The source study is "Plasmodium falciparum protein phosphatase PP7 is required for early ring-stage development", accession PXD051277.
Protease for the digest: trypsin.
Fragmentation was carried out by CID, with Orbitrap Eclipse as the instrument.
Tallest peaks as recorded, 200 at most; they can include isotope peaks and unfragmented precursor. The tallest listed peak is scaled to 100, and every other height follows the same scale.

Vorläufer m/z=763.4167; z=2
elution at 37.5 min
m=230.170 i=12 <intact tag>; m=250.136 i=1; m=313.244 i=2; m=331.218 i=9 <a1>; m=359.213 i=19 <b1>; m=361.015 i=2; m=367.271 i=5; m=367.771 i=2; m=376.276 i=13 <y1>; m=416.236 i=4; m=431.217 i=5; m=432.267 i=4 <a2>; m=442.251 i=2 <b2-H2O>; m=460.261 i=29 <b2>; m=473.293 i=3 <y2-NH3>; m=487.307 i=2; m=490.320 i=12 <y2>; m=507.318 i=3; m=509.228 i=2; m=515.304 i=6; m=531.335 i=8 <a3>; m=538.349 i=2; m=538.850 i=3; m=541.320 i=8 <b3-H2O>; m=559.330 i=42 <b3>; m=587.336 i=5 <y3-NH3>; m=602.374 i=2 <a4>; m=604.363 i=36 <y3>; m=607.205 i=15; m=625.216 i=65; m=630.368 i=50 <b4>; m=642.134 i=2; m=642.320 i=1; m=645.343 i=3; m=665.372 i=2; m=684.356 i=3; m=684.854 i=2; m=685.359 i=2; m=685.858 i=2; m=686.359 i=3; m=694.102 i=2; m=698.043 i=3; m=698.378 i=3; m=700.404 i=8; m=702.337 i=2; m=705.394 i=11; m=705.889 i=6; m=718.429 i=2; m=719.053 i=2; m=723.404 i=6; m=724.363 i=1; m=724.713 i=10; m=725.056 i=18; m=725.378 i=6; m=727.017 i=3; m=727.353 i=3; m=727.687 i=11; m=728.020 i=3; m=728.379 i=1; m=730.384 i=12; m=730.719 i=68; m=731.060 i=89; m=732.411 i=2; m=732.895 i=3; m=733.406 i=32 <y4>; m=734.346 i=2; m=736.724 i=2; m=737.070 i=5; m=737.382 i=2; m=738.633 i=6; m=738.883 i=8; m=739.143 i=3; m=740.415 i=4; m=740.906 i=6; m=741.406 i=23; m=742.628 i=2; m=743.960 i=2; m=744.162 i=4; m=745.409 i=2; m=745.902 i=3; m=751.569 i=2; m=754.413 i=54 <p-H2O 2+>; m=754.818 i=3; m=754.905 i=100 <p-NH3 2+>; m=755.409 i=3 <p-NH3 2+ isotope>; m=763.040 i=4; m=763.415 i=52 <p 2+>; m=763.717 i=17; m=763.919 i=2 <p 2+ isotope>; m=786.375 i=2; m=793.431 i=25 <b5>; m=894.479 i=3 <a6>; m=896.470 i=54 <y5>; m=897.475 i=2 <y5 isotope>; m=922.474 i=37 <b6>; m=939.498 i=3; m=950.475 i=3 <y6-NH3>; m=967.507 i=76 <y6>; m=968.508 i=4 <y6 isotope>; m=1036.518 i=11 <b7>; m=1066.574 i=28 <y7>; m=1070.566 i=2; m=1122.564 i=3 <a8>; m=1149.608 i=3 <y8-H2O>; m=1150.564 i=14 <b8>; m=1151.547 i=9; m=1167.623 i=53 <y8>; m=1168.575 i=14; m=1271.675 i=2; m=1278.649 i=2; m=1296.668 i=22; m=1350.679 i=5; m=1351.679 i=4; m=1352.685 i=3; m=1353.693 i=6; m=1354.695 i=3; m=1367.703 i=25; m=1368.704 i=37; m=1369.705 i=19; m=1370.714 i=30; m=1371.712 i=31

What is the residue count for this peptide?
9 amino acid residues.

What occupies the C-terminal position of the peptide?
Lysine, i.e. K.

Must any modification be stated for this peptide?
Yes, the peptide has a TMT 6/10/11-plex tag on the N-terminus and a TMT 6/10/11-plex tag on K9.

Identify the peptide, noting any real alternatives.
(tmt)-ETVAYENNK(tmt)
Confidence: 0.99
Alternatives: n/a

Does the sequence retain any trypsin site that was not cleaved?
Zero missed sites.

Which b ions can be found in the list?
b1, b2, b3, b4, b5, b6, b7 and b8.

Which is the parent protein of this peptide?
Ring-infected erythrocyte surface antigen (PF3D7_1149200, Q8IHN1), residues 782 to 790.